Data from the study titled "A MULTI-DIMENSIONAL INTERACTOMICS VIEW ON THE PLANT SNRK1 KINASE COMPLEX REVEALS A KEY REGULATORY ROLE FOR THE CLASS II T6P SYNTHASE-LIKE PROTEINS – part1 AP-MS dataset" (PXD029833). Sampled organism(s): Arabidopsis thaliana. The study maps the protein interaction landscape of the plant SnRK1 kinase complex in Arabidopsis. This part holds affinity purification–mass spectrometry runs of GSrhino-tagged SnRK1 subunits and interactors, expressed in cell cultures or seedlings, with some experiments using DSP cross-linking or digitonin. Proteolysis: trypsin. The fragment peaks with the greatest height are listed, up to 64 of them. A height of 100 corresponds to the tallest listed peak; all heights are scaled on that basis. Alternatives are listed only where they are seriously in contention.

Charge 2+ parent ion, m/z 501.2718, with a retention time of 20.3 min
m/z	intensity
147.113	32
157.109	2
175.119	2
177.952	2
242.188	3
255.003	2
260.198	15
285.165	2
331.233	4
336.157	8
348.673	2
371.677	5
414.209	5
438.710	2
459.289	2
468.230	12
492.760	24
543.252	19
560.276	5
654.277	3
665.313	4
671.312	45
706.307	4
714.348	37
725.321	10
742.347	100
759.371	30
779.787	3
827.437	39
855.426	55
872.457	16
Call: RQEEQALK
Reliability: 99%
Modified residues: none
Monoisotopic mass: 1000.5302 Da
Precursor error: -1.1 ppm
Explained intensity: 83%
Bonds covered: 6 of 7
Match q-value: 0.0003
Observed mass: 1000.529 Da
Stretches of unproven order: R1-Q2
Matched peaks:
y_1 147.113
y_2 260.198
y_3 331.233
y_4 459.289
b_2 285.165
b_3 414.209
b_4 543.252
b_5 671.312
b_5++ 336.157
b_6 742.347
b_6++ 371.677
b_7 855.426
y_2-H2O 242.188
y_7-H2O 827.437
b_5-NH3 654.277
b_6-NH3 725.321
a_6 714.348
parent-NH3++ 492.760